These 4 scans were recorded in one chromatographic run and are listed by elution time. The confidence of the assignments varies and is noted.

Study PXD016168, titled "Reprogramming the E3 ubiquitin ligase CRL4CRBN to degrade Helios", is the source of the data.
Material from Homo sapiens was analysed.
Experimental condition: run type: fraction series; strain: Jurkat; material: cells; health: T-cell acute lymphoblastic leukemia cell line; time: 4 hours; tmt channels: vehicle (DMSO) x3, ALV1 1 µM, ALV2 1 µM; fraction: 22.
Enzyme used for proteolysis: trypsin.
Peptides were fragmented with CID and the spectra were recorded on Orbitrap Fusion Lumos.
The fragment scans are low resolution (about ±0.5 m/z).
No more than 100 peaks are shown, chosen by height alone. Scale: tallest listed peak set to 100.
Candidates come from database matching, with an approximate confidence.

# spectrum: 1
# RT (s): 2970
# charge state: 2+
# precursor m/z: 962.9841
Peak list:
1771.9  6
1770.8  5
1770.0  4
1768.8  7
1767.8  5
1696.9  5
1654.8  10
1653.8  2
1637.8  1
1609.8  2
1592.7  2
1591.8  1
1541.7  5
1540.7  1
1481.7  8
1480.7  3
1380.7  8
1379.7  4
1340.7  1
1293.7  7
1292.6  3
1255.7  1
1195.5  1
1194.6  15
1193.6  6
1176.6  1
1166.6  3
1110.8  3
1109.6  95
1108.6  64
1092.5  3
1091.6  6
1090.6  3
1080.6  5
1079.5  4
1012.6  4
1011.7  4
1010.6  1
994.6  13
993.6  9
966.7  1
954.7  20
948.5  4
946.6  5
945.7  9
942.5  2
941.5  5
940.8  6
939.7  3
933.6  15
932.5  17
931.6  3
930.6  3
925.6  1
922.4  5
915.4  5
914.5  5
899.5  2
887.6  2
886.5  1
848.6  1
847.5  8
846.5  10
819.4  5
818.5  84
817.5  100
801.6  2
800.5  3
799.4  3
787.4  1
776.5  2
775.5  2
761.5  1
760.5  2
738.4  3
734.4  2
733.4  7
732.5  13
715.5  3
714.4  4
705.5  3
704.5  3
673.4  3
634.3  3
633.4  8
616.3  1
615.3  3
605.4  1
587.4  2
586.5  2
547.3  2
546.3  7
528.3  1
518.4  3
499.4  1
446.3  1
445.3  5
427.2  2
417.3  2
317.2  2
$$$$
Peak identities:
| m/z | ion |
|---|---|
| 817.5 | y8 |
| 1108.6 | b8 |
| 932.5 | y9 |
| 732.5 | b5 |
| 846.5 | b6 |
| 993.6 | b7 |
| 633.4 | b4 |
| 546.3 | b3 |
| 733.4 | b5 13C |
| 1091.6 | b8-NH3 |
| 1193.6 | y11 |
| 445.3 | b2 |
| 915.4 | y9-NH3 |
| 914.5 | y9-H2O |
| 1080.6 | a8 |
| 714.4 | b5-H2O |
| 1379.7 | y13 |
| 1079.5 | y10 |
| 800.5 | y8-NH3 |
| 799.4 | y8-H2O |
| 1092.5 | b8-NH3 13C |
| 634.3 | b4 13C |
| 704.5 | a5 |
| 1090.6 | b8-H2O |
| 1292.6 | y12 |
| 518.4 | a3 |
| 1480.7 | y14 |
| 673.4 | y6 |
| 317.2 | b1 |
| 1653.8 | b14 |
| 547.3 | b3 13C |
| 417.3 | a2 |
| 446.3 | b2 13C |
| 499.4 | y4 |
| 528.3 | b3-H2O |
| 1540.7 | b13 |
Best candidate: [TMT6plex]-SQTSVNFN[Deamidated]GSSSNIPR (firm)
Chemical formula: C77[13C]4H130N23[15N]O30 | From protein: E3 ubiquitin-protein ligase RNF6 (RNF6, Q9Y252) | Protein positions: 199-214

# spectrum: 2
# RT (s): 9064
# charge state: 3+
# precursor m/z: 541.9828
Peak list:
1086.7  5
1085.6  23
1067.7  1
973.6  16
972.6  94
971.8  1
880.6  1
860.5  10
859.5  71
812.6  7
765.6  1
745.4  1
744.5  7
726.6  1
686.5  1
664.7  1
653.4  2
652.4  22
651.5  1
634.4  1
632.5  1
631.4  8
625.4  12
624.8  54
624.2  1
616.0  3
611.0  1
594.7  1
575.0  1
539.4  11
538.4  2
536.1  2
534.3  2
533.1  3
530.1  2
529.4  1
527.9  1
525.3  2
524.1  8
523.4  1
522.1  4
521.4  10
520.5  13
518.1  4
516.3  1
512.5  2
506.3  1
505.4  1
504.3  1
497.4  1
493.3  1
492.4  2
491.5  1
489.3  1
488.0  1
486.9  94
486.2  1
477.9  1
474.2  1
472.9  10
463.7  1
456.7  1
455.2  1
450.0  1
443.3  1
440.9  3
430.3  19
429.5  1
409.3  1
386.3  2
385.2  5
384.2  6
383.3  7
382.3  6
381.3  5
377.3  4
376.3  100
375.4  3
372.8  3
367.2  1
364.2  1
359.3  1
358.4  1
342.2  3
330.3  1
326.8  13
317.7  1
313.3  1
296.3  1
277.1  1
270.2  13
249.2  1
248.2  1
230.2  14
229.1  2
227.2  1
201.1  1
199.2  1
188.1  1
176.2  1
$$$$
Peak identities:
| m/z | ion |
|---|---|
| 376.3 | y1 |
| 972.6 | b5 |
| 624.8 | b7²⁺ or y7²⁺ |
| 1085.6 | b6 |
| 652.4 | y3 |
| 973.6 | b5 13C |
| 326.8 | y3²⁺ |
| 270.2 | y2²⁺ |
| 539.4 | y2 |
| 1086.7 | b6 13C |
Best candidate: [TMT6plex]-M[Oxidation]YIRYLYK[TMT6plex] (firm)
Chemical formula: C72[13C]8H124N14[15N]2O17S

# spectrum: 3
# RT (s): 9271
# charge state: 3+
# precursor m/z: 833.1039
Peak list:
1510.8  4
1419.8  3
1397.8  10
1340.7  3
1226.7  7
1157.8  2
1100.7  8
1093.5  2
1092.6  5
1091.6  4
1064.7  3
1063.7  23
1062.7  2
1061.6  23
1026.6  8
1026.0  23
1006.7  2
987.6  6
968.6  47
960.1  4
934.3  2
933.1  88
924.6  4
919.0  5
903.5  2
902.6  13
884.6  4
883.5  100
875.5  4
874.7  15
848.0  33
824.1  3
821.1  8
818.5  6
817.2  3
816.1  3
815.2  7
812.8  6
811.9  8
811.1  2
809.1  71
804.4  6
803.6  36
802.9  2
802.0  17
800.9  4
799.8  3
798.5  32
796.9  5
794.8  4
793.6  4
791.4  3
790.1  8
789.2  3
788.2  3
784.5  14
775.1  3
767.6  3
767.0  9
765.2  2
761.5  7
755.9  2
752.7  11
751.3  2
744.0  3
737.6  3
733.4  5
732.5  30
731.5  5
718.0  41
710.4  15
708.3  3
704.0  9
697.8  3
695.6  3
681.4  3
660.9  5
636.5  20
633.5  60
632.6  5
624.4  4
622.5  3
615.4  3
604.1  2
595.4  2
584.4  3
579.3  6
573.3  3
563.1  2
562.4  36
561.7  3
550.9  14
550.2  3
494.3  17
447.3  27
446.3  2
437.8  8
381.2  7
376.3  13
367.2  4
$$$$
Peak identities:
| m/z | ion |
|---|---|
| 883.5 | b13²⁺ |
| 933.1 | b14²⁺ |
| 633.5 | y4 |
| 968.6 | b15²⁺ |
| 803.6 | y6 |
| 562.4 | y3 |
| 848.0 | b12²⁺ |
| 798.5 | b11²⁺ |
| 732.5 | y5 |
| 447.3 | y2 |
| 1026.0 | b16²⁺ |
| 1061.6 | b17²⁺ |
| 494.3 | b6²⁺ |
| 874.7 | b13-H2O²⁺ or b5 |
| 550.9 | b7²⁺ |
| 376.3 | y1 |
| 902.6 | y7 |
| 1397.8 | y11 |
| 437.8 | b5²⁺ |
| 1100.7 | b7 |
| 761.5 | b4 |
| 987.6 | b6 |
| 804.4 | y6 13C |
| 624.4 | b3 |
| 1510.8 | y12 |
| 1340.7 | y10 |
| 615.4 | y4-H2O |
| 903.5 | y7 13C |
| 1157.8 | b8 |
Best candidate: [TMT6plex]-AYC[Carbamidomethyl]HILLGN[Deamidated]YC[Carbamidomethyl]VAVADAK[TMT6plex] (fair)

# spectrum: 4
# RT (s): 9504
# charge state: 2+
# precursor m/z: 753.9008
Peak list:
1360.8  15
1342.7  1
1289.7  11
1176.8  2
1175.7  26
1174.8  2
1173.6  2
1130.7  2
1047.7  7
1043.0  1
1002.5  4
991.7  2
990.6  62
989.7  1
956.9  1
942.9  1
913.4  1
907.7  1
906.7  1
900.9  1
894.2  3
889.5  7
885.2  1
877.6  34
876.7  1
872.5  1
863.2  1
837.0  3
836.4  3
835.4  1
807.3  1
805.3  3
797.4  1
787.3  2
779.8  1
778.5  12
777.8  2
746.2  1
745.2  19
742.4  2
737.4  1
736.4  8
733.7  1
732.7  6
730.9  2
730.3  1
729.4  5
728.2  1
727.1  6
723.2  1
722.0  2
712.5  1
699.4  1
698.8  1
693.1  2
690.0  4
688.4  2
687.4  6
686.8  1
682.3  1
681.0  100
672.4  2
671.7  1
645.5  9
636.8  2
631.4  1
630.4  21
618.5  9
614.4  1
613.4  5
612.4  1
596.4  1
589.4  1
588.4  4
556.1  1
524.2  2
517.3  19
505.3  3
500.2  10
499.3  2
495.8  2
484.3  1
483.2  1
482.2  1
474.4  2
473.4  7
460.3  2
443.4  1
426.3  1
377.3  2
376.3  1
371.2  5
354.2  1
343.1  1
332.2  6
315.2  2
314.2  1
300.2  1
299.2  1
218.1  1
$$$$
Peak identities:
| m/z | ion |
|---|---|
| 990.6 | b6 |
| 877.6 | b5 |
| 1175.7 | b8 |
| 630.4 | y6 |
| 517.3 | y5 |
| 745.2 | precursor-H2O²⁺ |
| 1360.8 | b10 |
| 778.5 | b4 |
| 1289.7 | b9 |
| 500.2 | y5-NH3 |
| 618.5 | b3 |
| 1047.7 | b7 |
| 889.5 | y8 |
| 332.2 | y3 |
| 729.4 | y7 |
| 613.4 | y6-NH3 |
| 1002.5 | y9 |
| 505.3 | b2 |
| 499.3 | y5-H2O |
| 460.3 | y4 |
| 1130.7 | y10 |
| 377.3 | b1 |
| 991.7 | b6 13C |
| 1176.8 | b8 13C |
| 614.4 | y6-NH3 13C |
| 730.3 | y7 13C |
| 631.4 | y6 13C |
Best candidate: [TMT6plex]-FQLC[Carbamidomethyl]VLGQNAQ (firm)
Chemical formula: C63[13C]4H108N17[15N]O19S | From protein: Cold shock domain-containing protein E1 (CSDE1, O75534) | Protein positions: 654-664